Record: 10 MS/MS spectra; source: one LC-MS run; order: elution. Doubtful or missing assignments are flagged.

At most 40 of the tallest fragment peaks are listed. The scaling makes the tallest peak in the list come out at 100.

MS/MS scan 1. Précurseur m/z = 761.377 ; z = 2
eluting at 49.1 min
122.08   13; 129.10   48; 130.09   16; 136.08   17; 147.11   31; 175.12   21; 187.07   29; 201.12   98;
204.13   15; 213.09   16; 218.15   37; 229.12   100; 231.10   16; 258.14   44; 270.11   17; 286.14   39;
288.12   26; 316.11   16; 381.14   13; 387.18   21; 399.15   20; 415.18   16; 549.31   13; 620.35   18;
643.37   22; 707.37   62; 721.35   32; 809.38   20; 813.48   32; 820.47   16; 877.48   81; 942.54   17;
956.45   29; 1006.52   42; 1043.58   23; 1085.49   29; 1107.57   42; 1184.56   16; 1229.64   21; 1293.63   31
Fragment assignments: no assignments
Candidates: unidentified

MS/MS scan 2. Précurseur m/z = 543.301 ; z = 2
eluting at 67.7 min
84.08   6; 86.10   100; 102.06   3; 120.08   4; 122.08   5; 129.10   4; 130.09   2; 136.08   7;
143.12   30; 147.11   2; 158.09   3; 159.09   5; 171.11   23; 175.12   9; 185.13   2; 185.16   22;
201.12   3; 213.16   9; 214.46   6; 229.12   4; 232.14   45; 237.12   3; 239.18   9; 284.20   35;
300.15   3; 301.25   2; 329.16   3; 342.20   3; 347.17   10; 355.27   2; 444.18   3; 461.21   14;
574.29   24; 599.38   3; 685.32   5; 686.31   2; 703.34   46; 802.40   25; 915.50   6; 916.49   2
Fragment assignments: immonium L/I = 86.10; immonium E = 102.06; a2+ = 143.12; y1-NH3+ = 158.09; b2+ = 171.11; y1+ = 175.12; internal LV-CO = 185.16; internal VE-CO = 201.12; internal LV = 213.16; internal VE = 229.12; y2+ = 232.14; b3+ = 284.20; y3-H2O+ = 329.16; internal LVE = 342.20; y3+ = 347.17; y4-NH3+ = 444.18; y4+ = 461.21; y5+ = 574.29; y6-H2O+ = 685.32; y6-NH3+ = 686.31; y6+ = 703.34; y7+ = 802.40; y8+ = 915.50
Candidates:
#1 GLLVEINN[+0.9840]GR (confidence 99%)
Elemental formula: C46H80N14O16 | Explained intensity: 86% | Cleavages seen: 8 of 9 | From protein: Chlorophyll a-b binding protein, chloroplastic (PANT1444_LOCUS21452, A0A7S0I5U4)

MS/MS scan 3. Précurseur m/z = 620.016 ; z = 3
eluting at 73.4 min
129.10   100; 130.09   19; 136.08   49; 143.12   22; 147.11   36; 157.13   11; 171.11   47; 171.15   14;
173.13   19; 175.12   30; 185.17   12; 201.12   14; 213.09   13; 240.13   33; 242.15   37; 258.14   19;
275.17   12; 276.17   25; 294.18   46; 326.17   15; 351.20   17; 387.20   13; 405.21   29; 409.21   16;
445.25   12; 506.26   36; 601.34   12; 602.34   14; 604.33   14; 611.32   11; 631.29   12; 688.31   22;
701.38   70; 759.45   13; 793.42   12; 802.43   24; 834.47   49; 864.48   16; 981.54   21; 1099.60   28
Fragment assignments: no assignments
Candidates: none found

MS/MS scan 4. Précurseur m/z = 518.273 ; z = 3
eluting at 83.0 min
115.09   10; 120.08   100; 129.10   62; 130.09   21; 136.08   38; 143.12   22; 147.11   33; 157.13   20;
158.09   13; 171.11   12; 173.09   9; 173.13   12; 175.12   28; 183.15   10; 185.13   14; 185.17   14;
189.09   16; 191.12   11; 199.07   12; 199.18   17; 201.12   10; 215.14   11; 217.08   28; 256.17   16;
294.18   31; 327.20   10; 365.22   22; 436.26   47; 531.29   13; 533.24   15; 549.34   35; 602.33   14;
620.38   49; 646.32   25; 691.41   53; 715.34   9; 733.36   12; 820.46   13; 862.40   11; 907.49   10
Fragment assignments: no assignments
Candidates: unknown

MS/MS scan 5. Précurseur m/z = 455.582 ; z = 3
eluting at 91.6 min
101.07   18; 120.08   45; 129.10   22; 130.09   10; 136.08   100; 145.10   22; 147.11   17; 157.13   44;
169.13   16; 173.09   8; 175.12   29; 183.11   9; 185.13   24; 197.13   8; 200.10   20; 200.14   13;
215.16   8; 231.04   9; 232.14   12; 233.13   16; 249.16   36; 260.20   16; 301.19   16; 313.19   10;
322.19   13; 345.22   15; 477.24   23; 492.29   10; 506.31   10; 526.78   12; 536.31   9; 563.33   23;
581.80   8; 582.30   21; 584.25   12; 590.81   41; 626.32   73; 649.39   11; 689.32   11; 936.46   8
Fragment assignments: immonium Q = 101.07; immonium F = 120.08; a2+ = 157.13; internal VP-CO = 169.13; y1+ = 175.12; b2+ = 185.13; internal VP = 197.13; internal AQ = 200.10; y2+ = 232.14; b3+ = 313.19; y3+ = 345.22; y9++ = 477.24; y4+ = 492.29; y10++ = 526.78; y5+ = 563.33; y11-H2O++ = 581.80; y11-NH3++ = 582.30; y11++ = 590.81; y12++ = 626.32; y9-NH3+ = 936.46
Candidates:
#1 IAQVPVGDAFLGR plus a sodium ion in place of a proton (+21.982 Da), site not determined (confidence 90%)

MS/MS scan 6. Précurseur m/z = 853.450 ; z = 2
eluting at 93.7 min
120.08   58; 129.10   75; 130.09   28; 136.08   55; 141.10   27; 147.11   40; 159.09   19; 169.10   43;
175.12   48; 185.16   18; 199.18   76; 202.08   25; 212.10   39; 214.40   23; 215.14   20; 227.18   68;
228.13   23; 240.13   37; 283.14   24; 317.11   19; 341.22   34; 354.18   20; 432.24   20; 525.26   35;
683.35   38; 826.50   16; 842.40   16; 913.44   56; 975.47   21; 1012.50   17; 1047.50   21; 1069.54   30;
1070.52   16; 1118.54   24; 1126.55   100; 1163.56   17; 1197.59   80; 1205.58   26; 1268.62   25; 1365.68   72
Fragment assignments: y1-H2O+ = 129.10; y1-NH3+ = 130.09; immonium Y = 136.08; y1+ = 147.11; immonium W = 159.09; a2+ = 199.18; internal SGG = 202.08; b2+ = 227.18; internal GVA = 228.13; internal NPA = 283.14; b3+ = 341.22; y4+ = 525.26; y13++ = 683.35; y11+ = 1197.59; y12+ = 1268.62; y13+ = 1365.68
Candidates:
#1 LLNPASGGVAW[+15.9949]VNYTK (confidence 35%)

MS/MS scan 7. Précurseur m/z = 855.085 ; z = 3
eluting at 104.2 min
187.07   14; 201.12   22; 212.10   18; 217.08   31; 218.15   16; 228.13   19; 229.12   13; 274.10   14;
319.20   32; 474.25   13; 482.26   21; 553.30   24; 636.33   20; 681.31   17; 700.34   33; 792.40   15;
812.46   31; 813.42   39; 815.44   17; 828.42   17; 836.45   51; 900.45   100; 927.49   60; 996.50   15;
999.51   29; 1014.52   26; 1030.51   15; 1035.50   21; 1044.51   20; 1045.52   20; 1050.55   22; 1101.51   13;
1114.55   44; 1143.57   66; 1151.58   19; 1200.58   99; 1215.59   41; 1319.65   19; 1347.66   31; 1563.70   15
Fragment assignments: internal EG = 187.07; y2-NH3+ = 201.12; internal SE = 217.08; y2+ = 218.15; b3+ = 228.13; internal LD = 229.12; internal SEG = 274.10; y3+ = 319.20; y4+ = 482.26; y5+ = 553.30; y6-CH4SO+ = 636.33; y6+ = 700.34; b8+ = 812.46; y7+ = 813.42; y8-CH4SO+ = 836.45; y8+ = 900.45; b9+ = 927.49; b10-H2O+ = 996.50; y9+ = 999.51; b10+ = 1014.52; y10-CH4SO+ = 1050.55; y10+ = 1114.55; b11+ = 1143.57; b12+ = 1200.58; y11+ = 1215.59; a13+ = 1319.65; b13+ = 1347.66
Candidates:
#1 VGAIRDSLDSEGFTDVSIM[+15.9949]AYTAK isolated at M+1 (confidence 99%)
Elemental formula: C110H176N28O40S | Explained intensity: 81% | Cleavages seen: 16 of 23 | From protein: Delta-aminolevulinic acid dehydratase (PANT1444_LOCUS9313, A0A7S0EJM0)

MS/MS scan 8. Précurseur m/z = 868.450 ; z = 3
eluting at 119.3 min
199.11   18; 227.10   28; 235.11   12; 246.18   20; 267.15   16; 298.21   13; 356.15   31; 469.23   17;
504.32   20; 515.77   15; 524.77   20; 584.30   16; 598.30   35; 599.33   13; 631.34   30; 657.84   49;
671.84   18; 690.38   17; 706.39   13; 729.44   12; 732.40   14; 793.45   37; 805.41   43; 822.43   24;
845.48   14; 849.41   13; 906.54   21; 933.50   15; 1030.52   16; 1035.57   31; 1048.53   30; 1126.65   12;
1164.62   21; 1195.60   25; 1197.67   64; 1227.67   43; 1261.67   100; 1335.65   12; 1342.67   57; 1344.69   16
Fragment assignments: no assignments
Candidates: not identified

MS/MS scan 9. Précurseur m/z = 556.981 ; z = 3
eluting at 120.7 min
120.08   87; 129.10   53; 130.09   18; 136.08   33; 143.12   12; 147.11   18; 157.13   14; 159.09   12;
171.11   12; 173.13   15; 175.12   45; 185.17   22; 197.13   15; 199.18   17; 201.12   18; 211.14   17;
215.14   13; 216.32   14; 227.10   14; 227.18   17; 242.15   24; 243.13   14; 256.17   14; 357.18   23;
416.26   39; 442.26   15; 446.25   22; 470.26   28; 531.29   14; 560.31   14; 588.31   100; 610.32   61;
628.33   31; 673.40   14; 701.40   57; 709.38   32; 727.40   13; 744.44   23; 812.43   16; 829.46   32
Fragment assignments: no assignments
Candidates: no reliable match

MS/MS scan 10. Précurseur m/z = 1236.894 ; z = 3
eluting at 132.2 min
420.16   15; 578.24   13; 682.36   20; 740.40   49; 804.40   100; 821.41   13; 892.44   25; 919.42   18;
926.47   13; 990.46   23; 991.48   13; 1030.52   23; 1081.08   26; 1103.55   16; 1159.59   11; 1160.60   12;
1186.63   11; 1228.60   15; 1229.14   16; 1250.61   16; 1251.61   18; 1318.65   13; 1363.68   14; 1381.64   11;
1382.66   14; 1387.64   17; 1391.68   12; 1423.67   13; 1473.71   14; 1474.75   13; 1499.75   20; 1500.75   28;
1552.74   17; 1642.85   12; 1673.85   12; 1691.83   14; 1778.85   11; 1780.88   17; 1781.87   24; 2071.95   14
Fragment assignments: b4+ = 420.16; y11++ = 682.36; y6-CH4SO+ = 740.40; y6+ = 804.40; y7+ = 919.42; y8-CH4SO+ = 926.47; y8+ = 990.46; y9+ = 1103.55; y10+ = 1250.61; y10+ isotope = 1251.61; y11+ = 1363.68; y15+ = 1778.85
Candidates:
#1 NTM[+15.9949]GWSATAGAVDNFVYEDANDIFIADPEM[+15.9949]QKR (confidence 30%)

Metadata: Sample details: method: Q Exactive HF. Enzyme used for proteolysis: trypsin. Fragmentation type: HCD.